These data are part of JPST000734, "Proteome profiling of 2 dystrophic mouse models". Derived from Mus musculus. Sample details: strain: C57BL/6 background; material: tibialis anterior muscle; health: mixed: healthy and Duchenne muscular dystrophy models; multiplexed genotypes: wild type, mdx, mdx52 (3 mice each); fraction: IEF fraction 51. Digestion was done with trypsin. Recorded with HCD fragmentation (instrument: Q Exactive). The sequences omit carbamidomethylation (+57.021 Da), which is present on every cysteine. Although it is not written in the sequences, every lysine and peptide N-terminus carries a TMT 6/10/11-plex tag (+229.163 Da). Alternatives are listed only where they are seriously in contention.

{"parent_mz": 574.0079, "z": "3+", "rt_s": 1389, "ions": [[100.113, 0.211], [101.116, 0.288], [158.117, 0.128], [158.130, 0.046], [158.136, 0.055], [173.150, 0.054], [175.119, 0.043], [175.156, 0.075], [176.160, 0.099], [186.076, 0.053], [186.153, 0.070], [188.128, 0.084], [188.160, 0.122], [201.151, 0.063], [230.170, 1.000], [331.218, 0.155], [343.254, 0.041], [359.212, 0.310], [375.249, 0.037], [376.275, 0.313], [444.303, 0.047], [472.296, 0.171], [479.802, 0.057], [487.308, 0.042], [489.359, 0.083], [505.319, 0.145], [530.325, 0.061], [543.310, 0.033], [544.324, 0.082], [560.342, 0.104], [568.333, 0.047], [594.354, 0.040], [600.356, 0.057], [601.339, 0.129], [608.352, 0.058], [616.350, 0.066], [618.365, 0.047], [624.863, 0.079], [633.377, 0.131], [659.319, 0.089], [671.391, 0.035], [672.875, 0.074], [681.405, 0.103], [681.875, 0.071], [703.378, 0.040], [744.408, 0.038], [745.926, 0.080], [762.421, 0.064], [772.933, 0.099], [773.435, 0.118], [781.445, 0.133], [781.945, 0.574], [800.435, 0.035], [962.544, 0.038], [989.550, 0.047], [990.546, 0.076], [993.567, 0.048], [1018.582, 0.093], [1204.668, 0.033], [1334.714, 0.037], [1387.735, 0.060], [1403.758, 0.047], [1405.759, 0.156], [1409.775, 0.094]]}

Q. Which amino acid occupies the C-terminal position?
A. Lysine (K).

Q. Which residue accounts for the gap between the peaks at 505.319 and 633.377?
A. A difference of 128.058 is observed; it matches glutamine (Q), residue mass 128.059.

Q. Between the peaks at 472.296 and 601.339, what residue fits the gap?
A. Gap: 129.043 | Match: glutamate (E) | Residue mass: 129.043

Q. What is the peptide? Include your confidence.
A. ELEKEQEK
Chance of being right: 99%

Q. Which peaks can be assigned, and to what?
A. tag ion (230.170); a(1) (331.218); b(1) (359.212); y(1) (376.275); a(2) (444.303); b(2) (472.296); b(4)^2+ (479.802); y(2)-H2O (487.308); y(2) (505.319); b(5)^2+ (544.324); y(5)^2+ (560.342); parent-NH3^3+ (568.333); b(3) (601.339); b(6)^2+ (608.352); y(3)-NH3 (616.350); y(6)^2+ (624.863); y(3) (633.377); b(7)^2+ (672.875); y(7)^2+ (681.405); y(4)-H2O (744.408); y(4) (762.421)

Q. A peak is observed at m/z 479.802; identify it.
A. m/z 479.802 is identified as b(4)^2+, representing the first 4 residues (ELEK), charge 2+.

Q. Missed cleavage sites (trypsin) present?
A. 1 in total, after K4.

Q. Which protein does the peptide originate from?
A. Protein PRRC2C (Prrc2c, Q3TLH4), residues 525 to 532.

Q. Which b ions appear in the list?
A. b1, b2, b3, b4, b5, b6 and b7.